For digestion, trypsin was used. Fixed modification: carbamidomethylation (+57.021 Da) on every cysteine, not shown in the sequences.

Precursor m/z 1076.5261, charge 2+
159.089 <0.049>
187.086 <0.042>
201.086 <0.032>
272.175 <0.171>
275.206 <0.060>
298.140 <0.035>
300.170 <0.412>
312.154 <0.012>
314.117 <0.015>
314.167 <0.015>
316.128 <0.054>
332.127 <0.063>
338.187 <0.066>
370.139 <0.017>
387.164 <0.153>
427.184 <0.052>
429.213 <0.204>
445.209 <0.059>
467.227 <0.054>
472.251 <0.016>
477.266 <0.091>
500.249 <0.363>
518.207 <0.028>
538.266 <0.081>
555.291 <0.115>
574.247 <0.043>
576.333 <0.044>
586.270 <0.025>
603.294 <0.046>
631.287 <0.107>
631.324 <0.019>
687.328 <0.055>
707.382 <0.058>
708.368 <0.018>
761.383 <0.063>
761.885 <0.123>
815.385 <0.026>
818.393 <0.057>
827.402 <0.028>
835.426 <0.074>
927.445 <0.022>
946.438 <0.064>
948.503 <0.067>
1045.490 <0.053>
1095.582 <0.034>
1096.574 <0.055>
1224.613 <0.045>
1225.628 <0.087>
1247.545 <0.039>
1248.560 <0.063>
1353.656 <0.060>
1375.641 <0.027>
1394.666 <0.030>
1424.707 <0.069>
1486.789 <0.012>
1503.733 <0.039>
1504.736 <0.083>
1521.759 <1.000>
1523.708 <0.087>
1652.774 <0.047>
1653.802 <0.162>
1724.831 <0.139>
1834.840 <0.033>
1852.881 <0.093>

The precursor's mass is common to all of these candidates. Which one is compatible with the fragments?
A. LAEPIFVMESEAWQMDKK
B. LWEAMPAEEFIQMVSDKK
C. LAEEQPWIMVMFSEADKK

Answer: B, LWEAMPAEEFIQMVSDKK. b and y ions matched in the spectrum: 4 for A, 18 for B and 2 for C.

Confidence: 99%
Labelled peaks: 275.206 [y(2) +KK]; 477.266 [y(4) +SD]; 576.333 [y(5) +V]; 707.382 [y(6) +M]; 835.426 [y(7) +Q]; 948.503 [y(8) +I]; 1095.582 [y(9) +F]; 1224.613 [y(10) +E]; 1353.656 [y(11) +E]; 1424.707 [y(12) +A]; 1521.759 [y(13) +P]; 761.383 [y(13) 2+]; 1652.774 [y(14) +M]; 1852.881 [y(16) +EA]; 300.170 [b(2) +LW]; 429.213 [b(3) +E]; 500.249 [b(4) +A]; 631.287 [b(5) +M]; 1503.733 [y(13)-H2O]; 1504.736 [y(13)-NH3]; 1834.840 [y(16)-H2O]; 272.175 [a(2)]; 472.251 [a(4)]; 603.294 [a(5)]; 201.086 [internal EA]; 298.140 [internal PAE]; 314.117 [internal EAM-H2O]; 316.128 [internal WE]; 332.127 [internal EAM]; 387.164 [internal WEA]; 427.184 [internal PAEE]; 518.207 [internal WEAM]; 574.247 [internal PAEEF]; 687.328 [internal PAEEFI]; 159.089 [W immonium]